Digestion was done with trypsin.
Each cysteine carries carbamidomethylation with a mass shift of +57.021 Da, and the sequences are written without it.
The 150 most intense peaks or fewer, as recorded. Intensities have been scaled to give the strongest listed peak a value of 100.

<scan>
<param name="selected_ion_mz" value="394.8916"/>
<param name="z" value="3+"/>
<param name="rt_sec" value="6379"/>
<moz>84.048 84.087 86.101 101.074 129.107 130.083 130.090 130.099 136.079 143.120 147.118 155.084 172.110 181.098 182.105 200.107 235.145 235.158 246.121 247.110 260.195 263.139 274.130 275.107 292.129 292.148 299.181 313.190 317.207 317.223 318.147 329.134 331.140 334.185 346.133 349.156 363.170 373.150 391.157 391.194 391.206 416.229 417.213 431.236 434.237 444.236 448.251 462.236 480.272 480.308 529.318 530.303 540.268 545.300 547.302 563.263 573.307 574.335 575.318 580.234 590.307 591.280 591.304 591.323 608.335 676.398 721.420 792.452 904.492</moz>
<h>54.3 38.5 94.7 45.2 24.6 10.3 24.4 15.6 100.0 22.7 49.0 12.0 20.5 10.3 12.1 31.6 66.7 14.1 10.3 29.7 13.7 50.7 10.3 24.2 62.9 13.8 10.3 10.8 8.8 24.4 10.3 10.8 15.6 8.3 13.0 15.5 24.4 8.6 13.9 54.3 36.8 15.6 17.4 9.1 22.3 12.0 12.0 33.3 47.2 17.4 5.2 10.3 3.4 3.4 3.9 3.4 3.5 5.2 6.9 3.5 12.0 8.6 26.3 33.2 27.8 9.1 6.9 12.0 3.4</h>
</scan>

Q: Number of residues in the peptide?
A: Residues: 10.

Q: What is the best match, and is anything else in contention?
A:
1) VYQAIQYGIK, probability 99%

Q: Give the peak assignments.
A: 235.145 -> a2, 260.195 -> y2, 263.139 -> b2, 317.223 -> y3, 391.194 -> b3, 434.237 -> a4, 462.236 -> b4, 480.272 -> y4, 575.318 -> b5, 591.323 -> y5-NH3, 608.335 -> y5, 721.420 -> y6, 792.452 -> y7

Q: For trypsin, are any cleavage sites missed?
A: No missed cleavages.